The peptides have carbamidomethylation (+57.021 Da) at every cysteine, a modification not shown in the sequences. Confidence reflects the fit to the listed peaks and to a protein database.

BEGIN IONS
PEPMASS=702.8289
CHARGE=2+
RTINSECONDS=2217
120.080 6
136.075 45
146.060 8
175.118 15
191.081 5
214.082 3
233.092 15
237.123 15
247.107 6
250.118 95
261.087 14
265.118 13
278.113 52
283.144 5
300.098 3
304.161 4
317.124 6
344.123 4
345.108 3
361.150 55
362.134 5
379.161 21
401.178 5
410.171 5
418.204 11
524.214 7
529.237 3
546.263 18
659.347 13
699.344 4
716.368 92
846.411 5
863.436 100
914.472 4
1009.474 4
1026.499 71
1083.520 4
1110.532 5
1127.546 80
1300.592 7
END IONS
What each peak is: 175.12 [y1 +R] | 304.16 [y2 +E] | 418.20 [y3 +N] | 546.26 [y4 +Q] | 659.35 [y5 +L] | 716.37 [y6 +G] | 863.44 [y7 +F] | 1026.50 [y8 +Y] | 1127.55 [y9 +T] | 278.11 [b2 +NY] | 379.16 [b3 +T] | 401.18 [y3-NH3] | 529.24 [y4-NH3] | 699.34 [y6-NH3] | 846.41 [y7-NH3] | 1009.47 [y8-NH3] | 261.09 [b2-NH3] | 361.15 [b3-H2O] | 362.13 [b3-NH3] | 524.21 [b4-H2O] | 250.12 [a2] | 237.12 [int YT-CO] | 247.11 [int YT-H2O] | 265.12 [int YT] | 120.08 [imm. F] | 136.08 [imm. Y]
Possible identities: {"NYTYFGLQNER": 0.99}
PTMs: none | Formula: C63H89N17O20 | Calculated monoisotopic mass: 1403.6470 Da | Matched intensity: 91% | Bonds covered: 9 of 10 | Neutral mass: 1403.643 Da | Stretches of unproven order: N1-Y2

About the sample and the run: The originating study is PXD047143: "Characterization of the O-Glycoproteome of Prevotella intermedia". Sample species: Prevotella intermedia ATCC 25611 = DSM 20706. Recorded for this sample: strain: ATCC 25611. Cleaved with trypsin. Source instrument: Orbitrap Fusion Lumos.